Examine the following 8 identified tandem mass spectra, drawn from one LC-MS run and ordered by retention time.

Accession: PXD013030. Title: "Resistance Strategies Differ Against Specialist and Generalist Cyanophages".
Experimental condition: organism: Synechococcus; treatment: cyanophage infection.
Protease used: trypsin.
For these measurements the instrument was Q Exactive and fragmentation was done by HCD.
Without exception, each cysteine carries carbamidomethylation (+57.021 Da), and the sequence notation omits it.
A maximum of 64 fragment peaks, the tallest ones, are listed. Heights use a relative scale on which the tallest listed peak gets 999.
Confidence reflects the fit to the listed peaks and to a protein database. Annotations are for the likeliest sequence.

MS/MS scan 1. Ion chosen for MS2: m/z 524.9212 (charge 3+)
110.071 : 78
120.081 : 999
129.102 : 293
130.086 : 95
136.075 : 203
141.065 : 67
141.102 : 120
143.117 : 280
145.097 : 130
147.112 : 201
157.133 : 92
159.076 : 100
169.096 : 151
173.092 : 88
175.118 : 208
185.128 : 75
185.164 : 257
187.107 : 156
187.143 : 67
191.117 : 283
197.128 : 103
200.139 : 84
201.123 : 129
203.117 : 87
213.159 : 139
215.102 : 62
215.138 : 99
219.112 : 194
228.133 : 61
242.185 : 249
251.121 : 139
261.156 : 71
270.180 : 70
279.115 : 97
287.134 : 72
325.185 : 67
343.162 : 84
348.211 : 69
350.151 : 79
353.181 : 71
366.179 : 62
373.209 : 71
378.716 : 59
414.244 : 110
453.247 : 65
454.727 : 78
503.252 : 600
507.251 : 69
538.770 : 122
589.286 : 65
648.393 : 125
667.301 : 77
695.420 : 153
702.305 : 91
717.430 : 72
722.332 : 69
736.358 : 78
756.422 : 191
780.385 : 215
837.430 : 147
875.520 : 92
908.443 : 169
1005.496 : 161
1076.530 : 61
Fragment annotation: immonium F 120.081 | y9++ 503.252 | y1-H2O 129.102 | a2 191.117 | y1 147.112 | b2 219.112 | y8 908.443 | y9 1005.496 | y3++ 187.107 | y10++ 538.770 | y1-NH3 130.086 | AFM internal 350.151 | immonium H 110.071 | y8++ 454.727 | y3 373.209 | b3 366.179 | y10 1076.530
Shortlist:
  FAFMAPPAHTEPEK - firm, 99%
Precursor error: -1.6 ppm

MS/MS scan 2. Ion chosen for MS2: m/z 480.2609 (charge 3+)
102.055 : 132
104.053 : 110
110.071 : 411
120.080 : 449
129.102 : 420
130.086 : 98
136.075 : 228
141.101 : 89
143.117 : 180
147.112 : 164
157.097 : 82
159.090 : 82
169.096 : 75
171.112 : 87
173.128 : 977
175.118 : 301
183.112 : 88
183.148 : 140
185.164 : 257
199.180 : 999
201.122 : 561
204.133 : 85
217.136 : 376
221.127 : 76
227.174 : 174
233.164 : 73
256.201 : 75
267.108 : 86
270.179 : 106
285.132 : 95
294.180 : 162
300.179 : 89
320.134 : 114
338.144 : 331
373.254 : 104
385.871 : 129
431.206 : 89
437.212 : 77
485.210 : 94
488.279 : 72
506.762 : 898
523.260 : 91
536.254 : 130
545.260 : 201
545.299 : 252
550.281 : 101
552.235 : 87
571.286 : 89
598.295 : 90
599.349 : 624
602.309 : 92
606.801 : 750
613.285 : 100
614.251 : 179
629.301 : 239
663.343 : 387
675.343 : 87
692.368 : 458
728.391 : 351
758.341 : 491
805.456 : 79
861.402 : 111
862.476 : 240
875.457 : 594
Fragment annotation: a2 199.180 | y8++ 506.762 | y10++ 606.801 | y5 599.349 | y7 875.457 | immonium F 120.080 | immonium H 110.071 | y11++ 663.343 | y6 728.391 | AEH internal 338.144 | y1 175.118 | b2 227.174 | immonium E 102.055 | AEH-H2O internal 320.134 | y3 373.254 | HF internal 285.132 | AEHF internal 485.210 | y9++ 571.286 | y5++ 300.179 | EH internal 267.108
Shortlist:
  LIAEHFEPEVVR - firm, 99%
Precursor error: -0.5 ppm

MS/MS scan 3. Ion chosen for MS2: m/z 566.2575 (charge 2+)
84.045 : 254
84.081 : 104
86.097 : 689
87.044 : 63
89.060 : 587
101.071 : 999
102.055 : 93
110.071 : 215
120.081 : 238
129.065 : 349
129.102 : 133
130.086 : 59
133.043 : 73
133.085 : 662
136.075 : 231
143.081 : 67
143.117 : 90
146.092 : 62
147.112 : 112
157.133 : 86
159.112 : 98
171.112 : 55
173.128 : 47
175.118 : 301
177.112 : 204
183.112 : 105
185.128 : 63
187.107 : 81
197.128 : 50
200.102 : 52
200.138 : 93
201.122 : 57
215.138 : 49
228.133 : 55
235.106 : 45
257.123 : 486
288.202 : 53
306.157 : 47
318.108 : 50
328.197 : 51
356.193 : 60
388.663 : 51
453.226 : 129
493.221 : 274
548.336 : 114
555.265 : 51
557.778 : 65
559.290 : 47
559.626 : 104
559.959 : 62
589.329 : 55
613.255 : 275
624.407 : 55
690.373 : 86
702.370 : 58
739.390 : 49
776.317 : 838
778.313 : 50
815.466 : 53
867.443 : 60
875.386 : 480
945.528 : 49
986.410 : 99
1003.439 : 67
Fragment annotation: a2 101.071 | y5 776.317 | b3 257.123 | y6 875.386 | b2 129.065 | y1 175.118 | y4 613.255 | immonium Q-NH3 84.045 | immonium F 120.081 | immonium Y 136.075 | y3 453.226 | y7-NH3 986.410 | QV-CO internal 200.138 | immonium C(cam) 133.043 | y7 1003.439 | b4 356.193 | QV internal 228.133 | AQ internal 200.102 | a4 328.197 | y5++ 388.663 | y2 306.157
Shortlist:
  GAQVYCFMR - firm, 99%
Precursor error: +0.3 ppm

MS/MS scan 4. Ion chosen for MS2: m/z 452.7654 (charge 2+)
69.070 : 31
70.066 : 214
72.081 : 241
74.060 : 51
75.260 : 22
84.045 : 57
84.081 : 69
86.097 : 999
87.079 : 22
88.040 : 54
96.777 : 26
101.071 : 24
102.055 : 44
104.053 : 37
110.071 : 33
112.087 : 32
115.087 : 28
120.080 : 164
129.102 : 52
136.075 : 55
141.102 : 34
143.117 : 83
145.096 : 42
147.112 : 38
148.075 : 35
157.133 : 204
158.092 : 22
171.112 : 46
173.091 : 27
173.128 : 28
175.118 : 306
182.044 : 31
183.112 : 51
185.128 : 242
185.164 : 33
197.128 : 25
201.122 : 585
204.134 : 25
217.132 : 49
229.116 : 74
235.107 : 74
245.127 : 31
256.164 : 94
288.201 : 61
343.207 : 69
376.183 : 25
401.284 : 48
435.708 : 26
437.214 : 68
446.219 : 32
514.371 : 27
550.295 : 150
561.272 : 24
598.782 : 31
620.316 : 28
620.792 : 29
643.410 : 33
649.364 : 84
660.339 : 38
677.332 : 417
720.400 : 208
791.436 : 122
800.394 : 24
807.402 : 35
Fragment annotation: immonium L/I 86.097 | y1 175.118 | b2 185.128 | immonium V 72.081 | y6 720.400 | a2 157.133 | immonium F 120.080 | y4 550.295 | y7 791.436 | b3 256.164 | y5 649.364 | AV-CO internal 143.117 | y3 437.214 | immonium D 88.040 | AV internal 171.112 | immonium R-NH3 112.087 | LFD internal 376.183 | y1-NH3 158.092
Shortlist:
  IAAVLFDR - firm, 99%
Precursor error: -1.7 ppm

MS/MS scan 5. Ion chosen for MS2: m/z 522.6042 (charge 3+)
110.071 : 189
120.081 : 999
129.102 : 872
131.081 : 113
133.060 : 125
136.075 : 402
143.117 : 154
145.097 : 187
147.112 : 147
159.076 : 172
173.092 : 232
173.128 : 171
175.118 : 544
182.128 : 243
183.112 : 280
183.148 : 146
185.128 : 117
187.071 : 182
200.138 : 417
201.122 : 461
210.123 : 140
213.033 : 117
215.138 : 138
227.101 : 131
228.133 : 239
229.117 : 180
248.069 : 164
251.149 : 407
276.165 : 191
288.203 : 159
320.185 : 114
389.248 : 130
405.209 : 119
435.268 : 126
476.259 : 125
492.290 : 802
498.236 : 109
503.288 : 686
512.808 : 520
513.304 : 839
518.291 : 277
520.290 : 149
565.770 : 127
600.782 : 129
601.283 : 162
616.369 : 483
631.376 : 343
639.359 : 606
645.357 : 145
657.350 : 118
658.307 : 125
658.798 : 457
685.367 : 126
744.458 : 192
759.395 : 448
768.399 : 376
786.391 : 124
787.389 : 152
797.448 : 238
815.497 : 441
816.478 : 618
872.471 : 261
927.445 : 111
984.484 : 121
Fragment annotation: immonium F 120.081 | y4 492.290 | y5 639.359 | y1 175.118 | y6 768.399 | y2 288.203 | y3 435.268 | y8 984.484 | y5++ 320.185 | b8 927.445
Shortlist:
  VKEPQSEEFGFLR - firm, 98%
Precursor error: +1.4 ppm

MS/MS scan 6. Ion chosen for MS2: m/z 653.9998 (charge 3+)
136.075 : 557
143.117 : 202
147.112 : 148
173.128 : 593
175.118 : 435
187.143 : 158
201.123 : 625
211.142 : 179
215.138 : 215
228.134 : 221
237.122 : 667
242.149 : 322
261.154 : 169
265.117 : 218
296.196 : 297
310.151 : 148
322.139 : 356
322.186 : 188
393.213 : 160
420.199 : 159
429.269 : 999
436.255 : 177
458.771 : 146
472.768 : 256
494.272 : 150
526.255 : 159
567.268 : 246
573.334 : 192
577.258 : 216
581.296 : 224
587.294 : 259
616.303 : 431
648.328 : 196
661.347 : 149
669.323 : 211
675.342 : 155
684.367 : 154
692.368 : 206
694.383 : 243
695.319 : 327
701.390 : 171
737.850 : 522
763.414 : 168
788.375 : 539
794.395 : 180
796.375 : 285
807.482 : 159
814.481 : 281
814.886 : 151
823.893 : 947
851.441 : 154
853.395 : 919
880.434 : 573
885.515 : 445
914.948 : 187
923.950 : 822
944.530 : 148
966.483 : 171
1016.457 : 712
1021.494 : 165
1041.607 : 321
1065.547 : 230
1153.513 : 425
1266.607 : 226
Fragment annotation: y16++ 823.893 | y9 853.395 | y18++ 923.950 | y10 1016.457 | b2 201.123 | a2 173.128 | y17++ 880.434 | immonium Y 136.075 | y15++ 788.375 | y14++ 737.850 | y1 175.118 | y18+++ 616.303 | y11 1153.513 | YGT internal 322.139 | y7 695.319 | b3-H2O 296.196 | y8 796.375 | y17+++ 587.294 | b9++ 472.768 | y5 567.268 | b7 694.383 | y12 1266.607 | y11++ 577.258 | y13++ 669.323 | p-NH3+++ 648.328 | HAL internal 322.186 | y18-H2O++ 914.948 | y4 420.199 | y16-H2O++ 814.886 | b9 944.530 | ATH internal 310.151
Shortlist:
  ISIATHALHYGTGAFGGMR - firm, 99%
Precursor error: -0.5 ppm

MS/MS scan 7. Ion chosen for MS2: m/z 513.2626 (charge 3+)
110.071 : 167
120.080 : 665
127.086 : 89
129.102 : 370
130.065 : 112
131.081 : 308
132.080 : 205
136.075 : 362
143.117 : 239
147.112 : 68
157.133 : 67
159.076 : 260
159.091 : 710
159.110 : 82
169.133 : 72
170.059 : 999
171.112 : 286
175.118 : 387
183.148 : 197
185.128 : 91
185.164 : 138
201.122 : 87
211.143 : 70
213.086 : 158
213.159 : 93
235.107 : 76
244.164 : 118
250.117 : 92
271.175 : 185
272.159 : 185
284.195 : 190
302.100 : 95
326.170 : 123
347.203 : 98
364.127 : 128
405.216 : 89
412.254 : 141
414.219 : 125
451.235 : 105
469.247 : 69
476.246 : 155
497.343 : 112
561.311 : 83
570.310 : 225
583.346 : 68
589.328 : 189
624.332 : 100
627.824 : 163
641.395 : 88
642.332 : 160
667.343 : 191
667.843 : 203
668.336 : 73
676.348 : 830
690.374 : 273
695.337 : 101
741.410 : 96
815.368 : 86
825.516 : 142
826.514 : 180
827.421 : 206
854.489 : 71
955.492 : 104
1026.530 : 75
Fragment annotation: y12++ 676.348 | immonium W 159.091 | y1 175.118 | y6 690.374 | y10++ 570.310 | y12-NH3++ 667.843 | y12-H2O++ 667.343 | y5 589.328 | immonium H 110.071 | y11++ 627.824 | y4 476.246 | y7++ 414.219 | PDL internal 326.170 | y12+++ 451.235 | y8 955.492 | y3 347.203 | y7-H2O++ 405.216 | y10-H2O++ 561.311 | y9 1026.530 | y8-H2O++ 469.247
Shortlist:
  WPDLAQHTLEATR - firm, 99%
Precursor error: -1.6 ppm

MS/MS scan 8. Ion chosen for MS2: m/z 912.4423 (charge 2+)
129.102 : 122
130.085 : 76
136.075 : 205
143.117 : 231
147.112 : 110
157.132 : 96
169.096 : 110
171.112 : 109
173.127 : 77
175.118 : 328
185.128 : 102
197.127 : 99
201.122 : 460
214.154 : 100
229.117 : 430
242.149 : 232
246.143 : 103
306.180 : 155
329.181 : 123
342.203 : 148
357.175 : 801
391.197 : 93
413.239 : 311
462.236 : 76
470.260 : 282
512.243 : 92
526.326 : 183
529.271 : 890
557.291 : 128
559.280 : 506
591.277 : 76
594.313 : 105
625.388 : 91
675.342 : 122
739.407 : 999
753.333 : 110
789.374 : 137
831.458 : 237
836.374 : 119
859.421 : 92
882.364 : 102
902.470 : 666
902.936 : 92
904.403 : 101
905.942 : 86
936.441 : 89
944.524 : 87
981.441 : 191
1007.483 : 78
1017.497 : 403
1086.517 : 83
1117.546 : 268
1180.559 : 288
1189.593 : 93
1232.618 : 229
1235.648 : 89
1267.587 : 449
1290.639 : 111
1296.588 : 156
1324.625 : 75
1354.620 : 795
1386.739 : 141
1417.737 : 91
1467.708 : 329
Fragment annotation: y6 739.407 | y4 529.271 | b3 357.175 | y11 1354.620 | y7 902.470 | a2 201.122 | y10 1267.587 | b2 229.117 | y8 1017.497 | y12 1467.708 | y1 175.118 | y9 1180.559 | b4 470.260 | LQ internal 242.149 | immonium Y 136.075 | b7-H2O 789.374 | b5 557.291 | a3 329.181 | b8-H2O 904.403 | LQ-CO internal 214.154 | y4-NH3 512.243
Shortlist:
  DLQLSSYDYPLPQER - firm, 99%
Precursor error: -2.0 ppm